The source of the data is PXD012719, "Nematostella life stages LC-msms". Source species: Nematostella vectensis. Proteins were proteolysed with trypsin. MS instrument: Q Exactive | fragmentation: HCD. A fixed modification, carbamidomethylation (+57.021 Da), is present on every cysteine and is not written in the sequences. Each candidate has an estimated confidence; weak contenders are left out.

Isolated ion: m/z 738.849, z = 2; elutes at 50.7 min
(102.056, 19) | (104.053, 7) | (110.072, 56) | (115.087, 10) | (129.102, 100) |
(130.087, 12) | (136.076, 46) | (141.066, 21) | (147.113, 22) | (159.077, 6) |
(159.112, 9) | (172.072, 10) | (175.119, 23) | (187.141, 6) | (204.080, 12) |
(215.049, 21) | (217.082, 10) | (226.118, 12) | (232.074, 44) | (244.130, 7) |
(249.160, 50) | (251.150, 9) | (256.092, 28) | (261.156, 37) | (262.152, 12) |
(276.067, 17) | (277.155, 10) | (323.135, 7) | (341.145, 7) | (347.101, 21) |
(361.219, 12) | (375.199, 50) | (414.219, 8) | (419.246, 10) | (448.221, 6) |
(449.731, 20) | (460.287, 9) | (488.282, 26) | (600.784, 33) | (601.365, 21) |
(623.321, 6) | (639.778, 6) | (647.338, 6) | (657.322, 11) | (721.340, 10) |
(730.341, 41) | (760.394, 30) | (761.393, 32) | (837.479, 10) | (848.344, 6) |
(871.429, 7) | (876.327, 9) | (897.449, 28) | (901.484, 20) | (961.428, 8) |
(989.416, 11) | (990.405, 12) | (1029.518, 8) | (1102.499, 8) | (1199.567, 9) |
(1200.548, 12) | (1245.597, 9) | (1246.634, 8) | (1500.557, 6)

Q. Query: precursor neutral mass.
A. 1475.683 Da, obtained as 2 × (m/z − 1.00728).

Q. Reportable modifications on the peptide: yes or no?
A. No, nothing to report.

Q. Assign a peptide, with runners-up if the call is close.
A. ACDTQYHLINNK
Conf.: 0.99
Lower-ranked matches: -

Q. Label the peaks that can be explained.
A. 110.07 (H immonium) | 129.10 (y(1)-H2O) | 130.09 (y(1)-NH3) | 136.08 (Y immonium) | 147.11 (y(1)) | 204.08 (a(2)) | 232.07 (b(2)) | 244.13 (y(2)-NH3) | 261.16 (y(2)) | 347.10 (b(3)) | 375.20 (y(3)) | 488.28 (y(4)) | 601.37 (y(5)) | 623.32 (y(10)^2+) | 730.34 (precursor-NH3^2+) | 876.33 (b(7)) | 901.48 (y(7)) | 989.42 (b(8)) | 1102.50 (b(9))

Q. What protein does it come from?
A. RRM domain-containing protein (NEMVEDRAFT_v1g108947, A7S8S5), residues 146 to 157.

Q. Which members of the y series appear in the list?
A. y1, y2, y3, y4, y5, y7 and y10.

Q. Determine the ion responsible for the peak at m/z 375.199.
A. That's y(3) at m/z 375.199, in other words the last 3 residues (NNK), charge 1+.